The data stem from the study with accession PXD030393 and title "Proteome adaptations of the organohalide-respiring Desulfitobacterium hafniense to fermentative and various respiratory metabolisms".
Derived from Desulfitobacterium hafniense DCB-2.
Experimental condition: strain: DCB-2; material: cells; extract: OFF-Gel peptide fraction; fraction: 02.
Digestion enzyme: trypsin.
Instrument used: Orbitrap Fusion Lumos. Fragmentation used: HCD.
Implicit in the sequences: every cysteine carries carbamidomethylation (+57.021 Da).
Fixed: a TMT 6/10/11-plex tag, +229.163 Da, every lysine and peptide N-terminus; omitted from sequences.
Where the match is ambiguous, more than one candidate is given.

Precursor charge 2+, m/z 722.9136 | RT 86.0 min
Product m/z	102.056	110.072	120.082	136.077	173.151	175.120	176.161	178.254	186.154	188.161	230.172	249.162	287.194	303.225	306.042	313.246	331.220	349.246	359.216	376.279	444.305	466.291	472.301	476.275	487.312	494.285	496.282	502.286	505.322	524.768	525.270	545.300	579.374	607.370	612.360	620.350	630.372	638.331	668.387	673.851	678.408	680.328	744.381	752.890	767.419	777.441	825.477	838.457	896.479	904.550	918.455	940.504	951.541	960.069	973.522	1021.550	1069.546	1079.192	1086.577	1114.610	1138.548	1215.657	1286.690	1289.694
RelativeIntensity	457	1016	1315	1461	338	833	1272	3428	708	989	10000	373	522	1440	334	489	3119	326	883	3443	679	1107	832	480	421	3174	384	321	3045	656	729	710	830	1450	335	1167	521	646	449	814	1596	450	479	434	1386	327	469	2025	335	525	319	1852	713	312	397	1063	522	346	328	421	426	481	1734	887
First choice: EIASFYEK, 99%
Mods: only the fixed ones
Elemental formula: C62[13C]8H107N11[15N]2O19
Monoisotopic mass: 1443.8015 Da
Error: +7.7 ppm
Intensity explained: 43%
Backbone bonds with an ion: 6 of 7
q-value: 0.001
From protein: L-carnitine dehydratase/bile acid-inducible protein F (Dhaf_4597, B8FXJ7)
Position in protein: 390-397
Protein's organism: Desulfitobacterium hafniense
Annotation: 376.279 y1 | 505.322 y2 | 668.387 y3 | 973.522 y6 | 359.216 b1 | 472.301 b2 | 630.372 b4 | 777.441 b5 | 940.504 b6 | 1069.546 b7 | 487.312 y2-18 | 612.360 b4-18 | 331.220 a1 | 444.305 a2 | 102.056 E immonium | 120.082 F immonium | 136.077 Y immonium | 230.172 tag ion